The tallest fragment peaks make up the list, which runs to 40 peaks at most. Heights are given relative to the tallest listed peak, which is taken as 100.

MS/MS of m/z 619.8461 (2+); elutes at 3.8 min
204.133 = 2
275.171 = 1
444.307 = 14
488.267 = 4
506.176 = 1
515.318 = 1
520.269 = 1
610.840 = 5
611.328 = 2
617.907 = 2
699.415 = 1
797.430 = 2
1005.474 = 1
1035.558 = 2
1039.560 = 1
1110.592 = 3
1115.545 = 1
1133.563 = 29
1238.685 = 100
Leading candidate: KALEEKHQAGK [90%]
Molecular formula: C53H91N17O17; Calculated monoisotopic mass: 1237.6779 Da; Matched intensity: 69%; Bonds covered: 6 of 10; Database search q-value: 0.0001; Neutral mass: 1237.678 Da; Order taken from the database: L3-E4, E5-K6, H7-Q8, G10-K11
Peak assignments: 204.13 y(2) | 275.17 y(3) | 797.43 y(7) | 1039.56 y(9) | 1110.59 y(10) | 699.42 b(6) | 1035.56 b(9) | 610.84 parent-18(2+) | 611.33 parent-17(2+) | 1238.69 parent

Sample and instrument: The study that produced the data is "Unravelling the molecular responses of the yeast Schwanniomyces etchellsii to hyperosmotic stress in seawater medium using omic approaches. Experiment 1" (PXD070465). The sample: organism: Schwanniomyces etchellsii; strain: CECT 11406; material: yeast cells. Proteolysis: trypsin. Which instrument? TripleTOF 6600+.